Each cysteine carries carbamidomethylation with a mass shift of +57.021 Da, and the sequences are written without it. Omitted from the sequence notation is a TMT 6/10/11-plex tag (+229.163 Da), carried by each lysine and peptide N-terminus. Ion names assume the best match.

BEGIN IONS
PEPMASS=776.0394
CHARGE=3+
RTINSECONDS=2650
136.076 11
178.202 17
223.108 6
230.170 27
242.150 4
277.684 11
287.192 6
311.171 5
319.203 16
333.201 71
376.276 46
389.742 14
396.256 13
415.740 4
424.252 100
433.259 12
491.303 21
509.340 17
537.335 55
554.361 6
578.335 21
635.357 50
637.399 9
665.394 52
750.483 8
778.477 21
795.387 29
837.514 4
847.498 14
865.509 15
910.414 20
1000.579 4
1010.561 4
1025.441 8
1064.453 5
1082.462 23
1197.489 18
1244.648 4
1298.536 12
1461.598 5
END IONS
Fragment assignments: 136.076 -> imm(Y), 230.170 -> whole tag, 242.150 -> IQ internal, 287.192 -> b1, 333.201 -> b4^2, 376.276 -> y1, 389.742 -> b5^2, 396.256 -> a2, 424.252 -> b2, 433.259 -> b6^2, 491.303 -> y2, 509.340 -> a3, 537.335 -> b3, 578.335 -> y3, 635.357 -> y4, 637.399 -> a4, 665.394 -> b4, 750.483 -> a5, 778.477 -> b5, 795.387 -> y5, 837.514 -> a6, 847.498 -> b6-18, 865.509 -> b6, 910.414 -> y6, 1010.561 -> b7-18, 1025.441 -> y7, 1064.453 -> y8-18, 1082.462 -> y8, 1197.489 -> y9, 1244.648 -> b9, 1298.536 -> y10, 1461.598 -> y11
Leading candidate: GHIQLSYTDGDDCGSDK
Assignment confidence: secure
Modifications: only the fixed ones; Elemental formula: C91[13C]8H154N24[15N]2O36S; Theoretical neutral mass: 2325.0949 Da; Precursor error: +0.6 ppm; Intensity explained: 91%; Backbone bonds with an ion: 16 of 16; Organism: Mus musculus; Order taken from the database: none

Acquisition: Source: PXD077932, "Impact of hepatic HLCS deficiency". Source species: Mus musculus. The sample: run type: fraction series; material: liver; genotype: Hlcs floxed; time: 24 h fasted; tmt mix: eGFP-injected control and iCre-injected Hlcs liver knockout; fraction: 16. The protein sample was treated with trypsin for digestion. The mass spectrometer used was Orbitrap Fusion Lumos, with HCD as the fragmentation method.